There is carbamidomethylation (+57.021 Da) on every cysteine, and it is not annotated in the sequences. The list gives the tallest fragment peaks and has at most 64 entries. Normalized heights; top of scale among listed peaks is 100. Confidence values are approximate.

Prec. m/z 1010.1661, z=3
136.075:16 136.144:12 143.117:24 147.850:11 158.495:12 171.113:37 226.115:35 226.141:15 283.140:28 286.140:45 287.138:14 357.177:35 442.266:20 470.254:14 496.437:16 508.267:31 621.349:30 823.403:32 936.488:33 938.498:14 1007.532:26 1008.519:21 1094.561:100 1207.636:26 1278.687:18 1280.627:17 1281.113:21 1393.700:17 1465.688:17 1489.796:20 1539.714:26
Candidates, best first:
1. VADALTNAVAHVDDM[+15.9949]PNALSALSDLHAH[+15.9949]K: outside chance
2. VADALTNAVAHVDDM[+15.9949]PNALSALSDLH[+15.9949]AHK: outside chance
Neutral mass: 3027.476 Da
Peak annotations (top candidate):
ion	m/z
y(4)	508.27
y(5)	621.35
y(7)	823.40
y(8)	936.49
y(9)	1007.53
y(10)	1094.56
y(11)	1207.64
y(12)	1278.69
y(14)	1489.80
b(2)	171.11
b(3)	286.14
b(4)	357.18
b(5)	470.25
b(15)	1539.71
y(2)-17	283.14
a(2)	143.12
a(5)	442.27
int(TNA)	287.14

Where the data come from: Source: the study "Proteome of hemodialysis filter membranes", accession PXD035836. The biological material was derived from Homo sapiens. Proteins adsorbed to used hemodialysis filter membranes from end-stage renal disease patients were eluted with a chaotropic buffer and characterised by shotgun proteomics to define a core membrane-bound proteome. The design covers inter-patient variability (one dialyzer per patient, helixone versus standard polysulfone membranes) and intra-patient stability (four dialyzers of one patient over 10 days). Conditions of this sample: material: hemodialysis membrane eluate; clinical group: end stage renal disease; treatment: hemodialysis; extract: chaotropic buffer elution; time: day 9; method: Orbitrap Exploris 480 with FAIMS. Cleaved with trypsin. The spectra were recorded with HCD fragmentation.